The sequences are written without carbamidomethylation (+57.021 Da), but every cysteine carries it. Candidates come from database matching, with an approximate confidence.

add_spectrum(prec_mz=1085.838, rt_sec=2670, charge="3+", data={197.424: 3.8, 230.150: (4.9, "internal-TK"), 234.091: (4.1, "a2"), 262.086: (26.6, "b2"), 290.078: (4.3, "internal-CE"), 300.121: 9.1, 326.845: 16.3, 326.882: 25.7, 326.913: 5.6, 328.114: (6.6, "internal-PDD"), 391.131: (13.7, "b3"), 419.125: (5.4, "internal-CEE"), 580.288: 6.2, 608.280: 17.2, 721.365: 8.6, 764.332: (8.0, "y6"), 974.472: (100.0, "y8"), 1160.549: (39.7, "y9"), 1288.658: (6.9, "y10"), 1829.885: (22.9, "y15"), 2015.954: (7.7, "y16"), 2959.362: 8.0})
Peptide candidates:
1. TCEEPASSGAHIWPDDITKWPICTEQAR: probable
Calculated monoisotopic mass: 3254.4761 Da; Explained intensity: 71%; Bonds covered: 8 of 27; Measured neutral mass: 3254.492 Da

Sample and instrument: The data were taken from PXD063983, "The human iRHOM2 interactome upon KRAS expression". The sample is from Homo sapiens. The sample: material: cells (anti-HA immunoprecipitate); genotype: HA-iRhom2 wild type; treatment: GFP control; medium: DMEM high glucose with 10% FBS; extract: anti-HA pull-down, on-bead tryptic digest. Cleavage enzyme: trypsin. Precursors were fragmented using HCD; instrument: Q Exactive.